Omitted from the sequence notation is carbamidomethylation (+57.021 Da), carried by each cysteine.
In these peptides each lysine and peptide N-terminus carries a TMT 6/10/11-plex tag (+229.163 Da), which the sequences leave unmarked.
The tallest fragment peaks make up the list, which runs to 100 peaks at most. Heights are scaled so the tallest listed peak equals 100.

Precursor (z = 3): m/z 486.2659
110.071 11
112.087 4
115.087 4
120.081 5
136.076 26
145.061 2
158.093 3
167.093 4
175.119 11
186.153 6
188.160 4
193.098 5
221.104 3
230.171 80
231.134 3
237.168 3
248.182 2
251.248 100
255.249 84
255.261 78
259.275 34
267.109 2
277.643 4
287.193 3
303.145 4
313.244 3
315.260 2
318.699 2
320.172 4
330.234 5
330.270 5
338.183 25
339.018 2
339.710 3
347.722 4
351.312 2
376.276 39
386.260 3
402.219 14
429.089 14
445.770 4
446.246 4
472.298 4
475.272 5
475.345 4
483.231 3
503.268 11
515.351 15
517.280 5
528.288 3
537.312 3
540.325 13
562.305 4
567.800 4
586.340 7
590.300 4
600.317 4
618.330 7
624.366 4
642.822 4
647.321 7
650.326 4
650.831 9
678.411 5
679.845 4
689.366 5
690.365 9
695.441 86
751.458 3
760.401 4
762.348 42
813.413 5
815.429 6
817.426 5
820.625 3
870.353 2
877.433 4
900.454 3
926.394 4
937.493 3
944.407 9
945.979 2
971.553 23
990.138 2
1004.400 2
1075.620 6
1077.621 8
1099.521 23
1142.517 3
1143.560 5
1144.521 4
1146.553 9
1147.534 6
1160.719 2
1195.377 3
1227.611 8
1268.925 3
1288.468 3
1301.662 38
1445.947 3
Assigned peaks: 376.276 (y1 +K), 695.441 (y3 +YR), 528.288 (y7 2+), 287.193 (b1 +G), 402.219 (b2 +D), 503.268 (b3 +T), 590.300 (b4 +S), 647.321 (b5 +G), 762.348 (b6 +D), 515.351 (y2-NH3), 678.411 (y3-NH3), 339.710 (y3-NH3 2+), 937.493 (y6-NH3), 475.272 (a3), 562.305 (a4), 112.087 (imm(R-NH3)), 136.076 (imm(Y)), 230.171 (cleaved tag)
Possible peptides: {"GDTSGDYRK": "very high, 99%"}
Modifications: only the fixed ones; Error: +2.4 ppm; Explained intensity: 32%

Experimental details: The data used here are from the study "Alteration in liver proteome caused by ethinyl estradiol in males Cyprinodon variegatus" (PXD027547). The biological material was derived from Cyprinodon variegatus. Proteolysis was carried out with trypsin. Instrument | LTQ Orbitrap Elite.